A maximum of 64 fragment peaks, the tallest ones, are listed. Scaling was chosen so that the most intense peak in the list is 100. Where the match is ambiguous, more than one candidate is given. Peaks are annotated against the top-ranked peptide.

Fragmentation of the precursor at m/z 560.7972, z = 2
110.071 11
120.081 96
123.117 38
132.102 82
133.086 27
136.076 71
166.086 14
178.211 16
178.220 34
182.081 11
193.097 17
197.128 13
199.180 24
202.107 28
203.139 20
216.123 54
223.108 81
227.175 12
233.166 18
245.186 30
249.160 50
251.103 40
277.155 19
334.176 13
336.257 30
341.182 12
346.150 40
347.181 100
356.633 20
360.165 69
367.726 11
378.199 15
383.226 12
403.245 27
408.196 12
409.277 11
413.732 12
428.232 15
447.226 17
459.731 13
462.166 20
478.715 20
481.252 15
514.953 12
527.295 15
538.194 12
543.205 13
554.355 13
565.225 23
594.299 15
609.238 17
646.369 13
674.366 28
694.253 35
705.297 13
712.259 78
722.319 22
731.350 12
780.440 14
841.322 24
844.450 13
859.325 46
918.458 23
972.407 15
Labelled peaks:
120.081 → F immonium
132.102 → y1
136.076 → Y immonium
249.160 → a2
674.366 → b5
918.458 → b7
203.139 → y2
277.155 → b2
447.226 → y4
594.299 → y5
527.295 → b4
780.440 → y7-CH4SO
459.731 → b7 2+
844.450 → y7
646.369 → a5
383.226 → y4-CH4SO
731.350 → y6
110.071 → H immonium
Rank 1: YLLHFPM[Oxidation]AL (almost certain)
Modifications: oxidation on M7
Monoisotopic mass: 1119.5787 Da
Intensity explained: 30%
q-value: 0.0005
From protein: Aldo-keto reductase family 1 member C4 (AKR1C4, P17516)
Species: Homo sapiens
Stretches of unproven order: Y1-L2, P6-M7

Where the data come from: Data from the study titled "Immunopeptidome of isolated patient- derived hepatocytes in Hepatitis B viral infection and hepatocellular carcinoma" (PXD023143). The sample was taken from Homo sapiens. Sample conditions: extract: HLA-I bound peptides (immunoprecipitation). Protease digestion: not performed. Measured on Orbitrap Fusion Lumos (HCD).